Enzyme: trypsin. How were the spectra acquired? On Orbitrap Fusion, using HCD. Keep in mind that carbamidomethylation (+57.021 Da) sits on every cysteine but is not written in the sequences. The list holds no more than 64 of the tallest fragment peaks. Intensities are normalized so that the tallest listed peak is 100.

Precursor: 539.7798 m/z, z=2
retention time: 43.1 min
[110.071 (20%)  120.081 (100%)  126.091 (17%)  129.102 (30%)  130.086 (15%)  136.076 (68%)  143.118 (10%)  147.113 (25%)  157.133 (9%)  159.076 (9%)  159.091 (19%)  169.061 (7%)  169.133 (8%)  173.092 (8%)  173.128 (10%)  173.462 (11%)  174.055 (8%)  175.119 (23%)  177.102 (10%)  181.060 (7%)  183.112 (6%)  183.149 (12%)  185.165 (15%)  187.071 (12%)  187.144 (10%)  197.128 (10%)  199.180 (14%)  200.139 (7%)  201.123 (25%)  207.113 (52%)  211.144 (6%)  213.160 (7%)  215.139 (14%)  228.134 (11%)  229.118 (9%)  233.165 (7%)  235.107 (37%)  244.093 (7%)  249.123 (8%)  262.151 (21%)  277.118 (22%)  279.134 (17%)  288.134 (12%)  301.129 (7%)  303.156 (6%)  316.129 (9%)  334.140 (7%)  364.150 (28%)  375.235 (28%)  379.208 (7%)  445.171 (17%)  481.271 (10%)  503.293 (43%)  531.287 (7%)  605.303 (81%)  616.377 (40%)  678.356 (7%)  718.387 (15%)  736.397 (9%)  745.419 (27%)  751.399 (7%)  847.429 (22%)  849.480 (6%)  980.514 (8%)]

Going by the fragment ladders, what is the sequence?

The neutral mass of the precursor (m/z 539.7798, 2+) is 1077.545 Da.

y ladder, starting at 19.018 for water plus a proton, read from the C-terminus:
y1 175.119: +156.101 = R
y2 262.151: +87.032 = S
y3 375.235: +113.084 = L/I
y4 503.293: +128.058 = Q
y5 616.377: +113.084 = L/I
y6 745.419: +129.042 = E
From the end of the y ladder to the whole peptide (MH+): 333.13 = a gap that may be F + W, or M(+15.99) + W (this step gives no order)

We read the b series from the N-terminus, starting from a proton (1.007):
b? 187.071: +186.064 = a gap that may be W, or A + D, or E + G (this step gives no order)
b? 334.140: +147.069 = F

These singly charged ions give only part of the sequence: (186.064 Da)FELQLSR. Each L may be isoleucine.

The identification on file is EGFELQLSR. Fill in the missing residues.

EG accounts for the 186.064 gap (calc. 186.064).
Whole peptide: calculated 1077.545 Da, measured 1077.545.

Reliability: 99%
Fragment annotation:
175.119 y1
262.151 y2
375.235 y3
503.293 y4
616.377 y5
745.419 y6
187.071 b2
334.140 b3
169.061 b2-H2O
316.129 b3-H2O
445.171 b4-H2O
159.076 a2
120.081 F immonium